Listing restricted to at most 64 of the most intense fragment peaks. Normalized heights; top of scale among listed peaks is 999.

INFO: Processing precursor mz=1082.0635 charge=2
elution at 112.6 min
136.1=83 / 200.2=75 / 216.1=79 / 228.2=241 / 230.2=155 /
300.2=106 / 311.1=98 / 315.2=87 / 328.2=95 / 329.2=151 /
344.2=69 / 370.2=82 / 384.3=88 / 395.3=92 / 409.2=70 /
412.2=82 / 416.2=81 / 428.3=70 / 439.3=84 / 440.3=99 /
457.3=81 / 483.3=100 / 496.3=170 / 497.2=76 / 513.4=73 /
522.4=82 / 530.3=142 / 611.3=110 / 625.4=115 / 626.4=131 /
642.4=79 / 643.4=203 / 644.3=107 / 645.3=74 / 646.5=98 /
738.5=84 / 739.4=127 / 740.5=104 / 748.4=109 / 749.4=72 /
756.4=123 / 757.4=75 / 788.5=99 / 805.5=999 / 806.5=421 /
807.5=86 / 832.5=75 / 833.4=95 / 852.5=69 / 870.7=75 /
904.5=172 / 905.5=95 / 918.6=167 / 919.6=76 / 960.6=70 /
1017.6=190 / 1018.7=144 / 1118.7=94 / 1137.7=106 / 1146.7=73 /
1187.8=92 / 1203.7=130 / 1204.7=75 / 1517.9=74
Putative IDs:
- VAAQLYWQGEVIPGEISFR (99%)
Chemical formula: C101H151N25O28; Precursor error: -1.7 ppm; Matched intensity: 39%; Cleavages seen: 10 of 18; Residues the ladder does not order: V1-Q4, G9-E10, P13-E15, S17-R19
Assignments:
409.2: y3
522.4: y4
805.5: y7
918.6: y8
1017.6: y9
1203.7: y11
1517.9: y13
370.2: b4
483.3: b5
646.5: b6
832.5: b7
960.6: b8
788.5: y7-NH3
136.1: imm. Y
806.5: y7 isotope
919.6: y8 isotope
1018.7: y9 isotope
1204.7: y11 isotope

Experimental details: Cleavage enzyme: trypsin. MS/MS on Orbitrap Fusion, fragmentation by HCD. Fragments were measured at unit resolution, so match them within 0.5 m/z.